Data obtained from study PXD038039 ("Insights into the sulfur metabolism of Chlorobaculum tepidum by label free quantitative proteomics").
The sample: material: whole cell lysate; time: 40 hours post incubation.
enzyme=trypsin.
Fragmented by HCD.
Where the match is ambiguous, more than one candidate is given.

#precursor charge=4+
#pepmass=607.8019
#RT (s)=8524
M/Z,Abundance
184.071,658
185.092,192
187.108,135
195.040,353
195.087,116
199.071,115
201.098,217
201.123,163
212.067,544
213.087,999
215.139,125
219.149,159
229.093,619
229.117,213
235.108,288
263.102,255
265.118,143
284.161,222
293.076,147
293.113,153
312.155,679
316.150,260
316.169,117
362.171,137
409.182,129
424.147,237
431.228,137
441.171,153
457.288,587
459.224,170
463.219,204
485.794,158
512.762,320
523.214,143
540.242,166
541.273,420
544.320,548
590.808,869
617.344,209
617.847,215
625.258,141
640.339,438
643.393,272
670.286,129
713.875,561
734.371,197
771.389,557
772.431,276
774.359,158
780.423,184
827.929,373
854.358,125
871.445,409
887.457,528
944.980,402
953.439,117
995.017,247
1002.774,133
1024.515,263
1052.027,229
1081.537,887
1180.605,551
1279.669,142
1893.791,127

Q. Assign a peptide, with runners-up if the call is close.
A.
#1 NNPDVFSLDFVVGHDEVSPGRK 99%

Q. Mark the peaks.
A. internal SP (185.092); internal VS (187.108); internal GH (195.087); a2 (201.098); internal SL (201.123); b2-NH3 (212.067); internal PD (213.087); b2 (229.093); internal LD (229.117); internal FS (235.108); internal DF (263.102); internal VSP (284.161); internal PDV (312.155); internal SLD (316.150); internal DVF (362.171); internal VGHD (409.182); b4-NH3 (424.147); b4 (441.171); y4 (457.288); internal PDVF (459.224); internal FSLD (463.219); y9²⁺ (512.762); b5-NH3 (523.214); b5 (540.242); y10²⁺ (541.273); y5 (544.320); y11²⁺ (590.808); y12²⁺ (640.339); y6 (643.393); b6-NH3 (670.286); y13²⁺ (713.875); y14²⁺ (771.389); y7 (772.431); y15²⁺ (827.929); y16²⁺ (871.445); y8 (887.457); y17²⁺ (944.980); y9 (1024.515); y19²⁺ (1052.027); y10 (1081.537); y11 (1180.605); y12 (1279.669)

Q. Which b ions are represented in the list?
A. b2, b4 and b5.

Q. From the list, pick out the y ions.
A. y4, y5, y6, y7, y8, y9, y10, y11, y12, y13, y14, y15, y16, y17 and y19.